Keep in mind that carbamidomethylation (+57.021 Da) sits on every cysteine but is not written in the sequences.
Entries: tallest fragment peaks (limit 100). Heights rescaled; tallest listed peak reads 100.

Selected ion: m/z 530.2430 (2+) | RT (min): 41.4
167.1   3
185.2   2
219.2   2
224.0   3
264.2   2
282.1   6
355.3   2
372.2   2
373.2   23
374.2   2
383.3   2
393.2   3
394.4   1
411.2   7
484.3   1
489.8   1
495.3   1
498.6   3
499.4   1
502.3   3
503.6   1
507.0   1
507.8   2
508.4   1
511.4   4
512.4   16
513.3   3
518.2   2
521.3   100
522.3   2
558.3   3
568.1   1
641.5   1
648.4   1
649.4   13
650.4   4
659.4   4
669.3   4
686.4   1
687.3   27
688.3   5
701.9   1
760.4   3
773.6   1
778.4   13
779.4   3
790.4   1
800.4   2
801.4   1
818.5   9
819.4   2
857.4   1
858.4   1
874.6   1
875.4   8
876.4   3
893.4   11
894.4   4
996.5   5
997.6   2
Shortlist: {"R(+10)DEFEMGR(+10)": 0.99}
Mods: a heavy SILAC label on R1 and a heavy SILAC label on R8
Elemental formula: C30[13C]12H66N6[15N]8O15S
Precursor mass error: -0.3 ppm
Share of listed intensity explained: 78%
Bond coverage: 7 of 7
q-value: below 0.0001
From protein: Aminomethyltransferase (gcvT, A6QH81)
Protein positions: 333-340
Species: Staphylococcus aureus
Measured neutral mass: 1058.471 Da
Order taken from the database: none
Fragment ions: 521.3: prec-H2O++, 687.3: b5, 373.2: y3, 778.4: y6, 649.4: y5, 893.4: y7, 818.5: b6, 875.4: b7, 411.2: b3, 282.1: b2, 688.3: b5 M+1, 659.4: a5, 894.4: y7 M+1, 650.4: y5 M+1, 669.3: b5-H2O, 779.4: y6 M+1, 558.3: b4, 502.3: y4, 167.1: y1-H2O, 393.2: b3-H2O, 760.4: y6-H2O, 819.4: b6 M+1, 383.3: a3, 185.2: y1, 800.4: b6-H2O, 374.2: y3 M+1

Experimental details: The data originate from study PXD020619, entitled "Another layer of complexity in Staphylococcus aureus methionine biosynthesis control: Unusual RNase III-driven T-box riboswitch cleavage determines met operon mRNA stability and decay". The sample was prepared from Staphylococcus aureus subsp. aureus str. Newman. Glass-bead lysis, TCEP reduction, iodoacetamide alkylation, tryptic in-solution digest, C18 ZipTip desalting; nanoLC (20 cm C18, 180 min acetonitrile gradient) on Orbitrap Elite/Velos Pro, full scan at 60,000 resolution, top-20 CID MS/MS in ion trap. enzyme=trypsin. Precursors were fragmented using CID. MS2 resolution: low (0.5 m/z tolerance).